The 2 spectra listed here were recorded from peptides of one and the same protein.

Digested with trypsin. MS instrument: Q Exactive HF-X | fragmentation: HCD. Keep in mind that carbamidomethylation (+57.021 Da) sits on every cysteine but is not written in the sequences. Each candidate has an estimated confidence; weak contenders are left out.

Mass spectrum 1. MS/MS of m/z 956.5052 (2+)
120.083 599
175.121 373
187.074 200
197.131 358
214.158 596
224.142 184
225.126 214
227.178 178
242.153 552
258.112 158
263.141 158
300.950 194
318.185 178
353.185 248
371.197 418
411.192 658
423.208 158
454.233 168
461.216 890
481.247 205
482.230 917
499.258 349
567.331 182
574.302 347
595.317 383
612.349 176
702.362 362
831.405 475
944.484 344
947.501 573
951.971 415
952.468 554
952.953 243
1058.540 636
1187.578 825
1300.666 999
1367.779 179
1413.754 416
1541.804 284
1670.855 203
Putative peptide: QLEGAILENIEQIGNDR
Confidence: almost certain, 99%
Ion assignments: 175.121 = y(1)+; 187.074 = int. EG; 214.158 = a(2)+; 224.142 = b(2)-H2O+; 225.126 = b(2)-NH3+; 227.178 = int. IL; 242.153 = b(2)+; 258.112 = int. EQ; 353.185 = b(3)-H2O+; 371.197 = b(3)+; 411.192 = b(4)-NH3+; 461.216 = y(4)+; 481.247 = b(5)-H2O+; 482.230 = b(5)-NH3+; 499.258 = b(5)+; 574.302 = y(5)+; 595.317 = b(6)-NH3+; 612.349 = b(6)+; 702.362 = y(6)+; 831.405 = y(7)+; 944.484 = y(8)+; 947.501 = precursor-H2O++; 1058.540 = y(9)+; 1187.578 = y(10)+; 1300.666 = y(11)+; 1413.754 = y(12)+; 1541.804 = y(14)+; 1670.855 = y(15)+

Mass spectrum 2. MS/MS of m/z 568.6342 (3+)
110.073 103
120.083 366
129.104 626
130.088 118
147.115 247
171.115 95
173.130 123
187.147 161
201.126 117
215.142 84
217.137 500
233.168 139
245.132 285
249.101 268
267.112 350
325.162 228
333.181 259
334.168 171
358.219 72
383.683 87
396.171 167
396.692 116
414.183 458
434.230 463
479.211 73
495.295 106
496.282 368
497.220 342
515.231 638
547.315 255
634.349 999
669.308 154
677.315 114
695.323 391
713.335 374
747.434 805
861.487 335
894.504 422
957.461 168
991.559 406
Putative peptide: EHFTPTPFLSLTGEK
Confidence: almost certain, 99%
Ion assignments: 110.073 = imm(H); 120.083 = imm(F); 129.104 = y(1)-H2O+; 130.088 = y(1)-NH3+; 147.115 = y(1)+; 173.130 = int. LS-CO; 187.147 = int. LT-CO; 201.126 = int. LS; 215.142 = int. LT; 217.137 = int. PF-CO; 245.132 = int. PF; 249.101 = b(2)-H2O+; 267.112 = b(2)+; 333.181 = y(3)+; 358.219 = int. PFL; 396.171 = b(3)-H2O+; 396.692 = b(7)-H2O++; 414.183 = b(3)+; 434.230 = y(4)+; 496.282 = y(9)++; 497.220 = b(4)-H2O+; 515.231 = b(4)+; 547.315 = y(5)+; 634.349 = y(6)+; 695.323 = b(6)-H2O+; 713.335 = b(6)+; 747.434 = y(7)+; 894.504 = y(8)+; 957.461 = b(8)+; 991.559 = y(9)+

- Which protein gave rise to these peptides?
  Rqc2 homolog RqcH (rqcH, A0AAW9JNA7, Carnobacterium maltaromaticum).

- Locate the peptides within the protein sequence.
  QLEGAILENIEQIGNDR (82-98), EHFTPTPFLSLTGEK (250-264).

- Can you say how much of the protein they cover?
  Sequence coverage is 6% (32 of 569 residues).